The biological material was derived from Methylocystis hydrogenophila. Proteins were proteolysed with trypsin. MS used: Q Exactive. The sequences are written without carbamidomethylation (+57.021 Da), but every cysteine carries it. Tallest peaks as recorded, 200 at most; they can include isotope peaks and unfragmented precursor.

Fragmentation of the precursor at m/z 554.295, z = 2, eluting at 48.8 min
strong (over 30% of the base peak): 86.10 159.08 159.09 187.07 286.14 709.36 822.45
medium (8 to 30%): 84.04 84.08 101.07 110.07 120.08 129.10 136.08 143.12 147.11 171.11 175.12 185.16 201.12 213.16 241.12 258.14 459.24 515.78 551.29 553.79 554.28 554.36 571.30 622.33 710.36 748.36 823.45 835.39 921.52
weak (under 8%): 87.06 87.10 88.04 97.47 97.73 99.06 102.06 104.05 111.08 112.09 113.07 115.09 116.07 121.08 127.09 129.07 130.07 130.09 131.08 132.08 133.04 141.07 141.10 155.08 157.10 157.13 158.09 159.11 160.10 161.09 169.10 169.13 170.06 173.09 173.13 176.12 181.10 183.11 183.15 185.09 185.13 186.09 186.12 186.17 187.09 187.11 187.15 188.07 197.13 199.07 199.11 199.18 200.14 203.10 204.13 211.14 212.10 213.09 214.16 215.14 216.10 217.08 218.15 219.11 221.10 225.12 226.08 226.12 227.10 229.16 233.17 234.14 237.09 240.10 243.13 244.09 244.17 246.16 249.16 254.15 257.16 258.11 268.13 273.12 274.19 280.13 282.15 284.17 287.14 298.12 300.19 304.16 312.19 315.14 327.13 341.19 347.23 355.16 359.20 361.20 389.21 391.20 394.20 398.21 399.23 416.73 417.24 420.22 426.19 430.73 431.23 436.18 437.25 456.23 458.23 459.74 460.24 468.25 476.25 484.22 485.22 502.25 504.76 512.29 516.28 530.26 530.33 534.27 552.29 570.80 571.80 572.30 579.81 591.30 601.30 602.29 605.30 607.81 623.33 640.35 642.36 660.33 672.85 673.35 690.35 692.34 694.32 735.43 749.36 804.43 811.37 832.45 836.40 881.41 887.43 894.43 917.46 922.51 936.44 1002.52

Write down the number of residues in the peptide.
Its length is 10 residues.

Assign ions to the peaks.
175.12 y1 +R
274.19 y2 +V
437.25 y3 +Y
551.29 y4 +N
622.33 y5 +A
709.36 y6 +S
822.45 y7 +L
921.52 y8 +V
187.07 b2 +DA
286.14 b3 +V
399.23 b4 +L
158.09 y1-NH3
257.16 y2-NH3
420.22 y3-NH3
534.27 y4-NH3
692.34 y6-NH3
804.43 y7-H2O
268.13 b3-H2O
468.25 b5-H2O
88.04 a1
159.08 a2
258.14 a3
143.12 internal AV-CO
171.11 internal AV
173.13 internal LS-CO
183.11 internal LS-H2O
185.16 internal VL-CO
186.09 internal AN
201.12 internal LS
213.16 internal VL
273.12 internal SAN
300.19 internal VLS
436.18 internal SANY
86.10 L/I immonium
87.06 N immonium
112.09 R-NH3 immonium
136.08 Y immonium
87.10 L/I immonium isotope
176.12 y1 isotope
186.17 internal VL-CO isotope
287.14 b3 isotope
623.33 y5 isotope
710.36 y6 isotope
823.45 y7 isotope

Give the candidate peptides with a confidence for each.
1. DAVLSANYVR, 99%